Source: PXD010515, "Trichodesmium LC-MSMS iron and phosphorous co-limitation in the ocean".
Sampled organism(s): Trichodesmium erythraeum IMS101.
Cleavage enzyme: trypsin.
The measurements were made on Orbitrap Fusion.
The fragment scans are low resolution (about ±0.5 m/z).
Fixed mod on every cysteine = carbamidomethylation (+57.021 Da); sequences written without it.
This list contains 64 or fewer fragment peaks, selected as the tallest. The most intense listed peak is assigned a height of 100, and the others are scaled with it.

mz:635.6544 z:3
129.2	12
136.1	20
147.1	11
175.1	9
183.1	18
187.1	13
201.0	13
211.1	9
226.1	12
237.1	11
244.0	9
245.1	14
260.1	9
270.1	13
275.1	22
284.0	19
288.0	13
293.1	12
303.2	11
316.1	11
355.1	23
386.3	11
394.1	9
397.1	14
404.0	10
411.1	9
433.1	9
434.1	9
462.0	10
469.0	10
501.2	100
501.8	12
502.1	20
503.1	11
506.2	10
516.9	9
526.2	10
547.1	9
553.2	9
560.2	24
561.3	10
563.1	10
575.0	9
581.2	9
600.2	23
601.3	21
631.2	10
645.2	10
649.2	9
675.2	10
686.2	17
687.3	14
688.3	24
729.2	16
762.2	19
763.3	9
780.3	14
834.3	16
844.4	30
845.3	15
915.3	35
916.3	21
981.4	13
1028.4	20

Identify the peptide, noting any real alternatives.
ISSVTYEPLADEVPEGAK (prob. 0.99)

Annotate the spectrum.
136.1 -> Y immonium; 147.1 -> y(1); 183.1 -> b(2)-H2O; 201.0 -> b(2); 260.1 -> a(3); 275.1 -> y(3); 288.0 -> b(3); 404.0 -> y(4); 501.2 -> y(5); 563.1 -> y(11)²⁺; 600.2 -> y(6); 729.2 -> y(7); 780.3 -> b(7); 844.4 -> y(8); 845.3 -> y(8) M+1; 915.3 -> y(9); 916.3 -> y(9) M+1; 1028.4 -> y(10)